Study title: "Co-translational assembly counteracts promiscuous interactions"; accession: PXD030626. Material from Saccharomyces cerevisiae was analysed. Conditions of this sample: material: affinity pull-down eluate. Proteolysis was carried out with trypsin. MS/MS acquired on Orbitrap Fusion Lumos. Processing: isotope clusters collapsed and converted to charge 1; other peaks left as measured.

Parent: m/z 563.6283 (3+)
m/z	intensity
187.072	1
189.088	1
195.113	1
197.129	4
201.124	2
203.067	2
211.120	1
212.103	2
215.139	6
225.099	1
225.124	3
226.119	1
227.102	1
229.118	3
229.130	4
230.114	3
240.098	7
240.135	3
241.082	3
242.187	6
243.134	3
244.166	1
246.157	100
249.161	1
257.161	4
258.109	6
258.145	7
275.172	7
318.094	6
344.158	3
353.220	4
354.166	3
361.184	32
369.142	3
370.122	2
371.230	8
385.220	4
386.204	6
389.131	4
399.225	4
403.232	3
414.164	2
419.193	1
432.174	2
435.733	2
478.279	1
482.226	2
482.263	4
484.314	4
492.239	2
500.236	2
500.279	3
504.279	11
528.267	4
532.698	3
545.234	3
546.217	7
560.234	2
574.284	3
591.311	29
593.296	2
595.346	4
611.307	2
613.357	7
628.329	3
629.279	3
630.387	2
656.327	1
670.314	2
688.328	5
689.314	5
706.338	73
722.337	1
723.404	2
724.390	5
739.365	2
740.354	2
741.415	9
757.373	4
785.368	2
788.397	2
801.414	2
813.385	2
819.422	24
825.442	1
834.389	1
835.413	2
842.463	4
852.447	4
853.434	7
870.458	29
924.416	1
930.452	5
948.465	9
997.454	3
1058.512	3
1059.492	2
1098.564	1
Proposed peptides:
- LKELEQELDSTQQK, 99%
Elemental formula: C71H121N19O28 | Calculated mass: 1687.8628 Da | Mass error: +0.1 ppm | Matched intensity: 57% | Cleavages seen: 12 of 13 | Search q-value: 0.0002 | Protein's organism: Saccharomyces cerevisiae | Precursor neutral mass: 1687.863 Da | Order taken from the database: Q13-K14
Matched peaks: [(275.172, "y(2)"), (403.232, "y(3)"), (504.279, "y(4)"), (591.311, "y(5)"), (706.338, "y(6)"), (819.422, "y(7)"), (948.465, "y(8)"), (788.397, "y(13)++"), (242.187, "b(2)"), (371.230, "b(3)"), (484.314, "b(4)"), (613.357, "b(5)"), (741.415, "b(6)"), (870.458, "b(7)"), (435.733, "b(7)++"), (1098.564, "b(9)"), (257.161, "y(2)-H2O"), (258.145, "y(2)-NH3"), (385.220, "y(3)-H2O"), (386.204, "y(3)-NH3"), (574.284, "y(5)-NH3"), (688.328, "y(6)-H2O"), (689.314, "y(6)-NH3"), (801.414, "y(7)-H2O"), (930.452, "y(8)-H2O"), (1058.512, "y(9)-H2O"), (1059.492, "y(9)-NH3"), (353.220, "b(3)-H2O"), (595.346, "b(5)-H2O"), (723.404, "b(6)-H2O"), (724.390, "b(6)-NH3"), (852.447, "b(7)-H2O"), (853.434, "b(7)-NH3"), (842.463, "a(7)"), (189.088, "internal ST"), (201.124, "internal LD-CO"), (203.067, "internal DS"), (212.103, "internal TQ-H2O"), (215.139, "internal EL-CO"), (225.124, "internal EL-H2O"), (229.118, "internal LD"), (230.114, "internal TQ"), (240.098, "internal EQ-H2O"), (243.134, "internal EL"), (258.109, "internal EQ"), (432.174, "internal DSTQ"), (500.236, "internal ELEQ")]